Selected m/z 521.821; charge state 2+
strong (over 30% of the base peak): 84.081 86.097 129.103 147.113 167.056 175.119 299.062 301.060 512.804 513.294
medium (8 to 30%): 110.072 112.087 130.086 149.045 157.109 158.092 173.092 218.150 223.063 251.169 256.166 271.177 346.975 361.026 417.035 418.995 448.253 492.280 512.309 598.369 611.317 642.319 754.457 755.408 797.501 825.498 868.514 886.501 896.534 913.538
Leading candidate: RALLSGVGAAK - 99%
Formula: C45H83N15O13
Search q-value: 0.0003
Order taken from the database: R1-S5, V7-G8
Fragment annotation: {"86.097": "Imm-L/I", "129.103": "y1-H2O", "147.113": "y1", "84.081": "Imm-K-NH3", "754.457": "b8", "825.498": "b9", "218.150": "y2", "130.086": "y1-NH3", "112.087": "Imm-R-NH3", "896.534": "b10", "598.369": "b6", "797.501": "a9", "271.177": "b5²⁺"}

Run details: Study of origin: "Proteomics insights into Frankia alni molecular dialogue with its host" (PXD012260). The sample under study is from Frankia alni ACN14a. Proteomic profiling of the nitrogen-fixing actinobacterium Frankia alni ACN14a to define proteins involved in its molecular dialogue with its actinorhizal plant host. Sample details: strain: ACN14a. The protease here was trypsin. Mass spectrometer used: Q Exactive.